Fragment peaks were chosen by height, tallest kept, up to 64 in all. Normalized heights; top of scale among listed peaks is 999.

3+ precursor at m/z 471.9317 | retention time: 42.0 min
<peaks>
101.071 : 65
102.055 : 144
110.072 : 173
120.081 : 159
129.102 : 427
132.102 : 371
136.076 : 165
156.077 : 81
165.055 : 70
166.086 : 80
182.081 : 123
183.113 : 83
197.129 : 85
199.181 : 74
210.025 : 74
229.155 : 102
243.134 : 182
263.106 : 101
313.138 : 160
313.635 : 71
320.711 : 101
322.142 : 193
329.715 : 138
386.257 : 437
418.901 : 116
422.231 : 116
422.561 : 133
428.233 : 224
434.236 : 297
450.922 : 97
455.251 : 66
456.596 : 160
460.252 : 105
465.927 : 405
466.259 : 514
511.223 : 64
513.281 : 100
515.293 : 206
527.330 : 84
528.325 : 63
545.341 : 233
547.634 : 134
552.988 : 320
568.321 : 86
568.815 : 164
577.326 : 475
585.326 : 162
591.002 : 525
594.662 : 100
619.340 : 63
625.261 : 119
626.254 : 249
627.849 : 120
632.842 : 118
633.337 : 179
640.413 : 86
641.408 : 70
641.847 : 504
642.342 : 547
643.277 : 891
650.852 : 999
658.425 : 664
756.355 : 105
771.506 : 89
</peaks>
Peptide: QRENDLLRKEL, firm, 99%
PTMs: none; Elemental formula: C59H104N20O20; Calculated mass: 1412.7736 Da; Precursor error: -0.2 ppm; Backbone bonds with an ion: 6 of 10; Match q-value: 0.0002; Order not fixed by the main ion series: Q1-D5
Annotation: y_1 +L at 132.102, y_4 +RKE at 545.341, y_5 +L at 658.425, y_5^2 at 329.715, y_6 +L at 771.506, y_6^2 at 386.257, b_5 at 643.277, b_5^2 at 322.142, b_6 +L at 756.355, b_8^2 +LR at 513.281, b_9^2 +K at 577.326, b_10^2 +E at 641.847, y_2-H2O at 243.134, y_4-H2O at 527.330, y_5-H2O at 640.413, y_5-H2O^2 at 320.711, b_4-NH3 at 511.223, b_5-H2O at 625.261, b_5-NH3 at 626.254, b_5-H2O^2 at 313.138, b_9-H2O^2 at 568.321, b_9-NH3^2 at 568.815, b_10-H2O^2 at 632.842, b_10-NH3^2 at 633.337, a_1 at 101.071, p-H2O^3 at 465.927, p-NH3^3 at 466.259, imm. E at 102.055

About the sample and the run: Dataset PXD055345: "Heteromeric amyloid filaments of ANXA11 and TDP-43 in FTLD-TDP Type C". The sample material stems from Homo sapiens. Sample details: material: prefrontal cortex, sarkosyl-insoluble filament extract; clinical group: FTLD-TDP type C; extract: sarkosyl-insoluble, chymotrypsin digest; fraction: 2. Protease used: chymotrypsin. Acquisition: HCD on Q Exactive Plus.